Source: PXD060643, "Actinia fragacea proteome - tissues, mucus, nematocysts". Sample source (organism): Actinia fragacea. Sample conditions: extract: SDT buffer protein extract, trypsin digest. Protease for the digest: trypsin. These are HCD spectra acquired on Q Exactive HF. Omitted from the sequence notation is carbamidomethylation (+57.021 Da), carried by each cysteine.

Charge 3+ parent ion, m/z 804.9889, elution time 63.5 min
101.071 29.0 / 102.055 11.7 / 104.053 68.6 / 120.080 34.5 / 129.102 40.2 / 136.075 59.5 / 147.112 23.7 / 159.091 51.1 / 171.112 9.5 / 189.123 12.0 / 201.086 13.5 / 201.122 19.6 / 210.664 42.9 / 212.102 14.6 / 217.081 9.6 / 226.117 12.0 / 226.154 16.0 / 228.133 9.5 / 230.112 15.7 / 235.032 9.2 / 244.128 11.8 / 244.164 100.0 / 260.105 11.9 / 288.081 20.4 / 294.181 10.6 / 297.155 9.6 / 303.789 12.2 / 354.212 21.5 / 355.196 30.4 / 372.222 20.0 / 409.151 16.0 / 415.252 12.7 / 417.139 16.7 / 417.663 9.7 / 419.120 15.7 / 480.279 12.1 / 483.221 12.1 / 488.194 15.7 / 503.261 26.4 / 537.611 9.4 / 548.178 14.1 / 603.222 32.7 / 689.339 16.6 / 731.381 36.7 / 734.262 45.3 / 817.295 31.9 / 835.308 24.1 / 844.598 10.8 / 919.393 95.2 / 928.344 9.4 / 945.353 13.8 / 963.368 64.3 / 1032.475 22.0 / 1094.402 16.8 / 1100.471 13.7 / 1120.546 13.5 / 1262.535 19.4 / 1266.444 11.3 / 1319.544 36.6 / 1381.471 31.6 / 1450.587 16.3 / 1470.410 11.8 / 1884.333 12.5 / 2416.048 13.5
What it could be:
* KDEDDMTQMGDDIDDWMQPK [confident, 99%]
Modifications: none | Precursor error: -4.4 ppm | Backbone bonds with an ion: 16 of 19 | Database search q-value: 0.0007 | Observed mass: 2411.945 Da
Peak labels:
101.071 29.0 <immonium Q> / 102.055 11.7 <immonium E> / 104.053 68.6 <immonium M> / 120.080 34.5 <unknown> / 129.102 40.2 <y1-H2O> / 136.075 59.5 <unknown> / 147.112 23.7 <y1> / 159.091 51.1 <immonium W> / 171.112 9.5 <unknown> / 189.123 12.0 <unknown> / 201.086 13.5 <unknown> / 201.122 19.6 <unknown> / 210.664 42.9 <unknown> / 212.102 14.6 <internal TQ-H2O> / 217.081 9.6 <unknown> / 226.117 12.0 <b2-H2O> / 226.154 16.0 <y2-H2O> / 228.133 9.5 <unknown> / 230.112 15.7 <internal TQ> / 235.032 9.2 <unknown> / 244.128 11.8 <b2> / 244.164 100.0 <y2> / 260.105 11.9 <internal QM> / 288.081 20.4 <internal GDD> / 294.181 10.6 <unknown> / 297.155 9.6 <unknown> / 303.789 12.2 <unknown> / 354.212 21.5 <y3-H2O> / 355.196 30.4 <y3-NH3> / 372.222 20.0 <y3> / 409.151 16.0 <b7-H2O(2+)> / 415.252 12.7 <unknown> / 417.139 16.7 <internal DDW> / 417.663 9.7 <unknown> / 419.120 15.7 <internal MGDD> / 480.279 12.1 <unknown> / 483.221 12.1 <unknown> / 488.194 15.7 <b4> / 503.261 26.4 <y4> / 537.611 9.4 <unknown> / 548.178 14.1 <internal DDWM> / 603.222 32.7 <b5> / 689.339 16.6 <y5> / 731.381 36.7 <unknown> / 734.262 45.3 <b6> / 817.295 31.9 <b7-H2O> / 835.308 24.1 <b7> / 844.598 10.8 <unknown> / 919.393 95.2 <y7> / 928.344 9.4 <unknown> / 945.353 13.8 <b8-H2O> / 963.368 64.3 <b8> / 1032.475 22.0 <y8> / 1094.402 16.8 <b9> / 1100.471 13.7 <unknown> / 1120.546 13.5 <unknown> / 1262.535 19.4 <y10> / 1266.444 11.3 <b11> / 1319.544 36.6 <y11> / 1381.471 31.6 <b12> / 1450.587 16.3 <y12> / 1470.410 11.8 <unknown> / 1884.333 12.5 <unknown> / 2416.048 13.5 <unknown>